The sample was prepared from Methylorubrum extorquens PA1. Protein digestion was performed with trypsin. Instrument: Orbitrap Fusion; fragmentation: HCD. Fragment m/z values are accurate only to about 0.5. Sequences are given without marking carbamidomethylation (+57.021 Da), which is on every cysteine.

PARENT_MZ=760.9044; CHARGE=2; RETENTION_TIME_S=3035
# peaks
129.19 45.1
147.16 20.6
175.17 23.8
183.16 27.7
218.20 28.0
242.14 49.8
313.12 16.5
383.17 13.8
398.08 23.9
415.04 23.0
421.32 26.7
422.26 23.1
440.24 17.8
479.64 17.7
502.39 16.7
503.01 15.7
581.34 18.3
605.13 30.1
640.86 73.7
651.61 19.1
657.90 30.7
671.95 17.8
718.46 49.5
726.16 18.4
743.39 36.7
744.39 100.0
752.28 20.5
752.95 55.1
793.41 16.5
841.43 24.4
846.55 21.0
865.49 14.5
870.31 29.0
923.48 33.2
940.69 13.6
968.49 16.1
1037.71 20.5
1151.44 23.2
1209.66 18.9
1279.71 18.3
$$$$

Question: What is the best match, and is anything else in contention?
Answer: AGIAGDIKDVYAEAK
Certainty: very strong

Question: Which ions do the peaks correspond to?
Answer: 129.19 b2 or y1-H2O, 147.16 y1, 218.20 y2, 242.14 b3, 313.12 b4, 421.32 b9^2+, 581.34 y5, 605.13 y11^2+, 841.43 b9, 923.48 y8, 1279.71 y12

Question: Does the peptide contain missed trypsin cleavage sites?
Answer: After K8; 1 in total.

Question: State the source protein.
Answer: UPF0335 protein BK022_24425 (BK022_24425, A0A1S1P472), residues 34 to 48.

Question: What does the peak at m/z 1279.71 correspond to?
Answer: The peak at m/z 1279.71 is the ion y12, which here means the last 12 residues (AGDIKDVYAEAK), charge 1+.

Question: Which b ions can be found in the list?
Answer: b3, b4 and b9.